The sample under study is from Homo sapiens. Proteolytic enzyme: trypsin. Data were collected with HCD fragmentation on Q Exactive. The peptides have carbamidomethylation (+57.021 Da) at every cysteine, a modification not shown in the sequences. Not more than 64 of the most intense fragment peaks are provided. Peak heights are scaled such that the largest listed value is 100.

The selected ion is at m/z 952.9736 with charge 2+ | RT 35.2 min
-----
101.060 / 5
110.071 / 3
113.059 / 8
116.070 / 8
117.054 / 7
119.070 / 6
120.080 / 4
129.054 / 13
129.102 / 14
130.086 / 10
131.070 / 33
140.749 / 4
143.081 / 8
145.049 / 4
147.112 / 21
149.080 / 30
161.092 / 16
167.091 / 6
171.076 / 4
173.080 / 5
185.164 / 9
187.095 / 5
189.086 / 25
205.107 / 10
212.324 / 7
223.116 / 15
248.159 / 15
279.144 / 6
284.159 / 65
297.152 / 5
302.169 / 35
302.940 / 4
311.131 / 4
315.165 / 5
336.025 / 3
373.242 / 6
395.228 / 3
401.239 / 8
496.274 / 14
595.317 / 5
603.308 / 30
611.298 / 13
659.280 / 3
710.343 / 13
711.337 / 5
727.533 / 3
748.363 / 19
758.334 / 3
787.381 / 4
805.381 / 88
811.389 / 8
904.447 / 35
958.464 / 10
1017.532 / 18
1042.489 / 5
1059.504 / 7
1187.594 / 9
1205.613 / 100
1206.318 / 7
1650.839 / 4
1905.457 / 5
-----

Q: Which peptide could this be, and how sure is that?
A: EANAWKSTLVGHDTFTK, probability 99%

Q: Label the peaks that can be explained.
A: H immonium 110.07, F immonium 120.08, y1-H2O 129.10, y1-NH3 130.09, y1 147.11, int ST-CO 161.09, int ST-H2O 171.08, int ST 189.09, y2 248.16, int STL-H2O 284.16, int STL 302.17, y3 395.23, int STLV 401.24, y4 496.27, y11++ 603.31, y5 611.30, y6 748.36, y7 805.38, y8 904.45, y9 1017.53, y11-H2O 1187.59, y11 1205.61

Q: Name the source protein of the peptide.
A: Streptavidin (P22629, Streptomyces avidinii), residues 140 to 156.

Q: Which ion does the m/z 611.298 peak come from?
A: The signal at m/z 611.298 corresponds to y5, namely the last 5 residues (DTFTK), charge 1+.